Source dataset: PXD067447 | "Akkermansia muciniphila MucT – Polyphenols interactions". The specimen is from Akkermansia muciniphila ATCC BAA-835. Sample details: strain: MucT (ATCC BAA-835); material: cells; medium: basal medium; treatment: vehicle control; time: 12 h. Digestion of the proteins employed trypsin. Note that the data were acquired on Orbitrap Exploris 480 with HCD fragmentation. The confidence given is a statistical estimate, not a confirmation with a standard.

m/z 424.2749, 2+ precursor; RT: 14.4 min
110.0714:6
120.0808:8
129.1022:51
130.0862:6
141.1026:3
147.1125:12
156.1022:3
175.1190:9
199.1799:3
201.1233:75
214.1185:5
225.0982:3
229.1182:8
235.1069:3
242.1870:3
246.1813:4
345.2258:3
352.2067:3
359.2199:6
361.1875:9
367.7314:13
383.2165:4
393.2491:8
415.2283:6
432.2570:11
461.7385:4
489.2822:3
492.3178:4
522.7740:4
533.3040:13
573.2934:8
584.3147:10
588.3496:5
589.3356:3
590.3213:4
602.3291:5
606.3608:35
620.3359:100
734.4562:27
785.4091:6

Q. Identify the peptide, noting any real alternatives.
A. IKNVFVK
Confidence: very strong, 99%

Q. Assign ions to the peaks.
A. 120.08 [imm. F], 129.10 [y(1)-H2O], 130.09 [y(1)-NH3], 147.11 [y(1)], 242.19 [b(2)], 246.18 [y(2)], 359.22 [y(6)-NH3^2], 361.19 [internal NVF], 367.73 [y(6)^2], 393.25 [y(3)], 489.28 [internal KNVF], 492.32 [y(4)], 589.34 [y(5)-NH3], 606.36 [y(5)], 734.46 [y(6)]

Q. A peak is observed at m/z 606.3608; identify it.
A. m/z 606.3608 corresponds to y(5), i.e. the last 5 residues (NVFVK), charge 1+.